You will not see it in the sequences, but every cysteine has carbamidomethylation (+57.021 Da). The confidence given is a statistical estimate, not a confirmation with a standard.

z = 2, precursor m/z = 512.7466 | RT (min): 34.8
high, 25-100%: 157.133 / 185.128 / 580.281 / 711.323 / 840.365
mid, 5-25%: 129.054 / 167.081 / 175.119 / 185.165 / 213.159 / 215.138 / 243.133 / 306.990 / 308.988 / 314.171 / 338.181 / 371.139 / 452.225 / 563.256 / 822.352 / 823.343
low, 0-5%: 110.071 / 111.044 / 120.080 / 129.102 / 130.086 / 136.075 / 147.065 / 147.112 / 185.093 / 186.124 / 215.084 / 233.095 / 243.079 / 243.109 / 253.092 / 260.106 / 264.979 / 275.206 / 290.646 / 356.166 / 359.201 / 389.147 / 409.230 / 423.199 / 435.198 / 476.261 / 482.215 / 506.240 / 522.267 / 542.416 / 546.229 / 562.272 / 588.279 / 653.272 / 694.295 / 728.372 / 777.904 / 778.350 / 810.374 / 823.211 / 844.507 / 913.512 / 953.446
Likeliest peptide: ALEMQNYR
Estimated confidence: very strong, 99%
PTMs: none; Elemental formula: C43H69N13O14S; Bonds covered: 7 of 7; Measured neutral mass: 1023.479 Da; Stretches of unproven order: none
Annotation: 136.075 -> immonium Y, 157.133 -> a2, 175.119 -> y1, 185.128 -> b2, 215.138 -> int LE-CO, 243.109 -> int QN, 243.133 -> int LE, 260.106 -> int MQ, 290.646 -> y4 2+, 314.171 -> b3, 338.181 -> y2, 356.166 -> y5 2+, 371.139 -> int EMQ-H2O, 389.147 -> int EMQ, 435.198 -> y3-NH3, 452.225 -> y3, 562.272 -> y4-H2O, 563.256 -> y4-NH3, 580.281 -> y4, 694.295 -> y5-NH3, 711.323 -> y5, 822.352 -> y6-H2O, 823.343 -> y6-NH3, 840.365 -> y6, 953.446 -> y7

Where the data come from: The biological source of the sample is Homo sapiens. Fragmentation type: HCD.